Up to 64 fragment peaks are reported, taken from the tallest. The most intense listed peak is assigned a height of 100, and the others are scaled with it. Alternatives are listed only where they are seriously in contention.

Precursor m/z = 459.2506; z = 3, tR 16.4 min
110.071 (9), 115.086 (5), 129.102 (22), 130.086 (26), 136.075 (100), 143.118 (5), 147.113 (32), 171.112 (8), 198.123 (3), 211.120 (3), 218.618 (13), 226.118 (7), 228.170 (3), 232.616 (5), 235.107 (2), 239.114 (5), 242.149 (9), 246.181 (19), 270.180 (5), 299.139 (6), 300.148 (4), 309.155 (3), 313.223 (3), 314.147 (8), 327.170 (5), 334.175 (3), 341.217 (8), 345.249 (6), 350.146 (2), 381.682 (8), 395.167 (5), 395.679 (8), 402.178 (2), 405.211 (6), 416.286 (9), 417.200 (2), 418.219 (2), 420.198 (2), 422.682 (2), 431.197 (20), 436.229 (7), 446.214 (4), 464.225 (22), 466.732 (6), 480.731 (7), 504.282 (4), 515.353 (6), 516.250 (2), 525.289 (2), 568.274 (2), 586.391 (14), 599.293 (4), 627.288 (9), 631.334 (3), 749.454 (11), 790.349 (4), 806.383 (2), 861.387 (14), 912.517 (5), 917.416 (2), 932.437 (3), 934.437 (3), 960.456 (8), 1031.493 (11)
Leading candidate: PQTHYYAVAVVK
Estimated confidence: confident
Chemical formula: C65H98N16O17
Calculated monoisotopic mass: 1374.7296 Da
Error: +0.3 ppm
Backbone bonds with an ion: 10 of 11
Protein: Serotransferrin (TF, Q29443)
Neutral mass: 1374.730 Da
Peptide ends: one end was not made by the enzyme
Order not fixed by the main ion series: P1-Q2
Assignments: 136.075 imm(Y), 147.113 y1, 130.086 y1-NH3, 129.102 y1-H2O, 464.225 b4, 431.197 b7^2, 246.181 y2, 586.391 y6, 861.387 b7, 749.454 y7, 1031.493 b9, 627.288 b5, 242.149 internal AVA, 110.071 imm(H), 416.286 y4, 171.112 internal AV, 395.679 b6^2, 960.456 b8, 341.217 internal AVAV, 314.147 b5^2, 480.731 b8^2, 226.118 b2, 436.229 a4, 405.211 internal YAVA, 515.353 y5, 345.249 y3, 270.180 internal VAV, 232.616 b4^2, 327.170 b3, 143.118 internal AV-CO, 912.517 y8, 239.114 internal TH, 446.214 b4-H2O, 790.349 b6, 599.293 a5, 211.120 internal TH-CO, 334.175 internal YAV, 631.334 y11-NH3^2, 228.170 y2-H2O, 309.155 b3-H2O, 198.123 a2, 235.107 internal YA, 516.250 b9^2, 422.682 b7-NH3^2, 525.289 y9^2, 402.178 internal THY

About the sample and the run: Enzyme: trypsin. The mass spectrometer used for acquisition was Orbitrap Exploris 480.